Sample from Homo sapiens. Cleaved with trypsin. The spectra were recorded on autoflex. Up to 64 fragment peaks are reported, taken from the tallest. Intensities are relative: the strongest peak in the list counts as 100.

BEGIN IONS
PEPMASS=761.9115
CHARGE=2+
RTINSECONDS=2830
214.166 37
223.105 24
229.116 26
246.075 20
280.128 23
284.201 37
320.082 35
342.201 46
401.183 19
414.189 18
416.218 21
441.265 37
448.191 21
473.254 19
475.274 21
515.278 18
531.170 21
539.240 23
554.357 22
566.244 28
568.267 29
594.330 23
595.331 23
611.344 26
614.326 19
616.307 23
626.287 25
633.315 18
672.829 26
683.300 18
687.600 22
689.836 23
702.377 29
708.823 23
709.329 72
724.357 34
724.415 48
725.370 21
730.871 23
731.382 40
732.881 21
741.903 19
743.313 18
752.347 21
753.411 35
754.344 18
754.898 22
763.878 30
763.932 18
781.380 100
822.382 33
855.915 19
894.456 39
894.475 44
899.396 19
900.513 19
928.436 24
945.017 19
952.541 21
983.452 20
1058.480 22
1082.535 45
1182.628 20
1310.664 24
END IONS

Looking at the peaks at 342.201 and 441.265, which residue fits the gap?
Gap 99.064: valine (V), residue mass 99.068.

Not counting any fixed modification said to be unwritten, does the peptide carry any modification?
No, there is none to report.

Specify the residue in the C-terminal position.
R, that is, arginine.

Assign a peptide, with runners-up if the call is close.
LVEVSTIGGVTYER
ID confidence: 99%

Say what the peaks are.
342.201 b3
441.265 b4
568.267 y4
611.344 b6-H2O
724.357 y6
724.415 b7-H2O
781.380 y7
894.475 y8
1082.535 y10
1310.664 y12

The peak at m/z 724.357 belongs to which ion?
m/z 724.357 is due to y6, that is, the last 6 residues (GVTYER), charge 1+.

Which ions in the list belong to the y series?
y4, y6, y7, y8, y10 and y12.

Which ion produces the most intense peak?
m/z 781.380 represents y7, namely the last 7 residues (GGVTYER), charge 1+.